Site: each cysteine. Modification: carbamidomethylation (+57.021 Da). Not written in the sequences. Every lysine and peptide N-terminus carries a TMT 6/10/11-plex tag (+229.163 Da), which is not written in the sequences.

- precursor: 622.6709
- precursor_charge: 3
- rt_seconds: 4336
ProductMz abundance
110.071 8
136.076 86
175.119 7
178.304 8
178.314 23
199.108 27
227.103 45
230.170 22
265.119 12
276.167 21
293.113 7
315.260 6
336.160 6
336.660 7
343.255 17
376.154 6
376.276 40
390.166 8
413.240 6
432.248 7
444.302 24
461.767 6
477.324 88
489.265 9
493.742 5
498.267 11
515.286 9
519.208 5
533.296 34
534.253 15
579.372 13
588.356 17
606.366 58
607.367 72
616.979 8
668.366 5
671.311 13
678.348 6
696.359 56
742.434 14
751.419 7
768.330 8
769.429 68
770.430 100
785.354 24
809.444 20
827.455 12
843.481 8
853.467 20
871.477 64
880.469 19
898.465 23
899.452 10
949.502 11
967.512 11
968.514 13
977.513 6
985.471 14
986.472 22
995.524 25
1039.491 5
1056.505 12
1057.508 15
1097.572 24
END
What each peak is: 376.276 y1, 477.324 y2, 606.366 y3, 769.429 y4, 898.465 y5, 995.524 y6, 498.267 y6++, 343.255 b1, 444.302 b2, 607.367 b3, 770.430 b4, 871.477 b5, 1097.572 b7, 588.356 y3-H2O, 751.419 y4-H2O, 880.469 y5-H2O, 977.513 y6-H2O, 489.265 y6-H2O++, 853.467 b5-H2O, 315.260 a1, 579.372 a3, 742.434 a4, 843.481 a5, 199.108 internal TP, 227.103 internal PE, 265.119 internal TY, 293.113 internal EY, 390.166 internal PEY, 519.208 internal PEYE, 136.076 immonium Y, 230.170 tag ion
Potential peptides:
- LTYYTPEYETK [0.99]
PTMs: only the fixed ones
Precursor mass error: +2.4 ppm
Bond coverage: 10 of 10
Order not shown by the fragments: none
Likely interfering peptide: MATYLASLNHEETR (3+), giving 175.119 y1, 276.167 y2, 432.248 b2, 533.296 b3, 534.253 y4, 671.311 y5, 696.359 b4, 785.354 y6, 809.444 b5, 967.512 b7, 985.471 y8, 1056.505 y9

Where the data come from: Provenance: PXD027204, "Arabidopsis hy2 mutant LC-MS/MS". The specimen is from Arabidopsis thaliana. The sample: strain: Col-4; material: seedlings; genotype: wild type; medium: half-strength Murashige and Skoog, 1% sucrose, agar; fraction: 5. Enzyme: trypsin. Measured on Orbitrap Fusion Lumos (HCD).